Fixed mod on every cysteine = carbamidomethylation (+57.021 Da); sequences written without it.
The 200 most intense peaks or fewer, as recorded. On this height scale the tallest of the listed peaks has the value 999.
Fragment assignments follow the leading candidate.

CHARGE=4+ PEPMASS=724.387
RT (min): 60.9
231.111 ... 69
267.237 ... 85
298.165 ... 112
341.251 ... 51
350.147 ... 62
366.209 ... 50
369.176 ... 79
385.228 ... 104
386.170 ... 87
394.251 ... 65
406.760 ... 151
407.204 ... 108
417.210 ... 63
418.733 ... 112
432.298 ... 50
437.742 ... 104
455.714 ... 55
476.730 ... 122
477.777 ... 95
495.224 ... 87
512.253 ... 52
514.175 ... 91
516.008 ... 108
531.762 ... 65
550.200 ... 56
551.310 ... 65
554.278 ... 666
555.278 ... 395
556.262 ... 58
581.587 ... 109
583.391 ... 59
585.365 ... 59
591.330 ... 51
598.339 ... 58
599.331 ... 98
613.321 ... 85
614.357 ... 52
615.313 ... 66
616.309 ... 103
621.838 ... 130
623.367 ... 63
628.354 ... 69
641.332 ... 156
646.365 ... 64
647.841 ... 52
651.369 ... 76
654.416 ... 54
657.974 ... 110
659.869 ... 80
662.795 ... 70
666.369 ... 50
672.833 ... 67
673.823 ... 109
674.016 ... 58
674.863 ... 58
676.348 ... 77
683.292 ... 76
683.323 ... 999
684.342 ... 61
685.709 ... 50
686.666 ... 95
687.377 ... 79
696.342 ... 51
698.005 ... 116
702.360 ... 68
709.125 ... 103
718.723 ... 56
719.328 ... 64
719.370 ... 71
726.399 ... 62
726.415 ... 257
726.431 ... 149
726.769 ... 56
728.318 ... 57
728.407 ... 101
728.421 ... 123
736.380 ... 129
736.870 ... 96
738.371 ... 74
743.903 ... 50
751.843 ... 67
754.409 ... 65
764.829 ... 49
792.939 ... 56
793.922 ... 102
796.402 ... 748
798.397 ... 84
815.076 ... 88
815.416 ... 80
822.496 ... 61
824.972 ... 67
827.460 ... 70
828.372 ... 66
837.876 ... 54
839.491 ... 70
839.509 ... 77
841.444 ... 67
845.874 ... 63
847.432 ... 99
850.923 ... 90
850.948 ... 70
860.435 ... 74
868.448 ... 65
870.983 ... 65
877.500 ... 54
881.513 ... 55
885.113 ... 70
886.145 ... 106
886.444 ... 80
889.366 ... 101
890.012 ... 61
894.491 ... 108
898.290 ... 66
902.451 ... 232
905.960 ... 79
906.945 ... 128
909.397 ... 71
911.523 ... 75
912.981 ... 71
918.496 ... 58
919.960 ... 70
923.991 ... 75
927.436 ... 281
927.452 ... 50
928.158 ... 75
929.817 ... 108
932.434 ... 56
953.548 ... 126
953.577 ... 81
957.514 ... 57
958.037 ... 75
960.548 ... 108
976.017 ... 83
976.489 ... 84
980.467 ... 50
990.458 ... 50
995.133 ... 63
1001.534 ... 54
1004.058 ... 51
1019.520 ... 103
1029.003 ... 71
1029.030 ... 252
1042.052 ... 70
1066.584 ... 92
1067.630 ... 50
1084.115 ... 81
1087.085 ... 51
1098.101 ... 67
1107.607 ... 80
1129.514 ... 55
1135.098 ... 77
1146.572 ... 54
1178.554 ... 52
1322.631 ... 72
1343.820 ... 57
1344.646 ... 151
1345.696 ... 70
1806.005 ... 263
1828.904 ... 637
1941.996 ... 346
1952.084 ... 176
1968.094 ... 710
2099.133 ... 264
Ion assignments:
| m/z | ion |
|---|---|
| 407.20 | y3 |
| 554.28 | y4 |
| 683.32 | y5 |
| 796.40 | y6 |
| 927.44 | y7 |
| 736.38 | y12++ |
| 1828.90 | y15 |
| 1942.00 | y16 |
| 885.11 | y23+++ |
| 726.42 | b7 |
| 839.49 | b8 |
| 953.55 | b9 |
| 598.34 | b11++ |
| 824.97 | b15++ |
| 1968.09 | b18 |
| 2099.13 | b19 |
| 455.71 | y7-NH3++ |
| 905.96 | y15-H2O++ |
| 1019.52 | y17-H2O++ |
| 894.49 | b17-NH3++ |
| 1098.10 | b20-NH3++ |
| 386.17 | int(NPSS) |
| 555.28 | y4 13C |
Candidates, best first:
* IKNPSSVLNLEDLKPGVYMLEFTMR (confidence 99%)
Mods: none | Calculated mass: 2893.5082 Da | Explained intensity: 36% | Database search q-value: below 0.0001 | Protein: T9SS C-terminal target domain-containing protein (D1632_04240, A0A3M7LG79) | Organism: Chryseobacterium nematophagum | Residues whose order the peaks leave open: I1-K2, N3-V7, D12-L13, K14-P15, G16-Y18, T23-R25

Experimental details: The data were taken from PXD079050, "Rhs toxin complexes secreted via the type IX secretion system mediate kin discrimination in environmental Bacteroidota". Organism: Chryseobacterium nematophagum. Sample conditions: material: culture supernatant (secreted proteins); genotype: wild type; time: overnight culture; extract: TCA precipitation. The sample was digested using trypsin. MS instrument: timsTOF HT.